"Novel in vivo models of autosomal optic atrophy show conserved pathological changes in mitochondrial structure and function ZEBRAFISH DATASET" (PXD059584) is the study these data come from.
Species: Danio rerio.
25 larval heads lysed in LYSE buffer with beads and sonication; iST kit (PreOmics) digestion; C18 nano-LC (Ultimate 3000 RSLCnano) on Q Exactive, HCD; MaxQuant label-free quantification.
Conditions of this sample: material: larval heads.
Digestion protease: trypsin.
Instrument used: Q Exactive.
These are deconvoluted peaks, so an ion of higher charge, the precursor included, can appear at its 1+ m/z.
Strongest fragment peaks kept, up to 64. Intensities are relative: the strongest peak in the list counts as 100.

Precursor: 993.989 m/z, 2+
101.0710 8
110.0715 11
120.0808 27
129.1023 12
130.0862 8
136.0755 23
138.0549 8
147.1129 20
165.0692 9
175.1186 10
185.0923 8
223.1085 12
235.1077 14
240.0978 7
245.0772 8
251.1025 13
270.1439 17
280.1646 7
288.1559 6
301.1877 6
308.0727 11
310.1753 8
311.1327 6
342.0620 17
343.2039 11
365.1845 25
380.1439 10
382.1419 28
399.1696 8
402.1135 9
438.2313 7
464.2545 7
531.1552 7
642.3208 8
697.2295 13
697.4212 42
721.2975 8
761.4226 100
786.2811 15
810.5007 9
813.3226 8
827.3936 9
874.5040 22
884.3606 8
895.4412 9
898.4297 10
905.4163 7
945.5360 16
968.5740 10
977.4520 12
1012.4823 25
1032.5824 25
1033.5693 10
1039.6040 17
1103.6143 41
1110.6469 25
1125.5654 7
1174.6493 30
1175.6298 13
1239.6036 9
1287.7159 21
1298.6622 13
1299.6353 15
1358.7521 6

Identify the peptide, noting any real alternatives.
1) YAM(ox)C(cam)SALAASALPSLVM(ox)AK	near certain, 99%

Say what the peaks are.
mz,ion
129.1023,y1-H2O
130.0862,y1-NH3
136.0755,imm. Y
147.1129,y1
185.0923,int PS
235.1077,b2
301.1877,y3-CH4SO
308.0727,int M(ox)C(cam)
365.1845,y3
382.1419,b3
464.2545,y4
697.4212,y7-CH4SO
761.4226,y7
813.3226,b7
874.5040,y8
884.3606,b8
945.5360,y9
968.5740,y10-CH4SO
1032.5824,y10
1103.6143,y11
1110.6469,y12-CH4SO
1174.6493,y12
1287.7159,y13
1358.7521,y14

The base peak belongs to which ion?
The peak at m/z 761.4226 comes from y7, that is, the last 7 residues (PSLVMAK), charge 1+.